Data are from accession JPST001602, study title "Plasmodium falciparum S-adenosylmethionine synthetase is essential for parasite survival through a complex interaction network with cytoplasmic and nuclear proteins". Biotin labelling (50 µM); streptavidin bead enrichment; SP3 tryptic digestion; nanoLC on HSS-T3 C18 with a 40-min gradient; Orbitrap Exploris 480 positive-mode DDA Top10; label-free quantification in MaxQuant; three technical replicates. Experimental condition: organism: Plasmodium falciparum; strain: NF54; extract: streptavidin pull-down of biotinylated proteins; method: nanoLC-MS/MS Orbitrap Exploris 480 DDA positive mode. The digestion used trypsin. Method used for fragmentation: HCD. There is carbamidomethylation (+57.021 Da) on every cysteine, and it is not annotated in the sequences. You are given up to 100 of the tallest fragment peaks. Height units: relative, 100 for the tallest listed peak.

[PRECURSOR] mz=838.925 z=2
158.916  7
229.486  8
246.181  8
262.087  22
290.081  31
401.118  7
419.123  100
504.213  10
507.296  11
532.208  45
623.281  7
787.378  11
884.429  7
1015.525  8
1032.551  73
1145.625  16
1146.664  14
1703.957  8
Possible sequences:
1) CEEIIPEWLNFVK (confidence 99%)
Modified residues: only the fixed ones | Formula: C78H117N17O22S | Monoisotopic mass: 1675.8280 Da | Intensity explained: 85% | Backbone bonds with an ion: 6 of 12 | Measured neutral mass: 1675.835 Da | Cleavage: one end was not made by the enzyme | Residues the ladder does not order: C1-E2, P6-L9, N10-F11, V12-K13
Ions assigned:
246.181 → y2
262.087 → a2
290.081 → b2
419.123 → b3
504.213 → a4
507.296 → y4
532.208 → b4
787.378 → internal PEWLNF
1015.525 → y8-NH3
1032.551 → y8
1145.625 → y9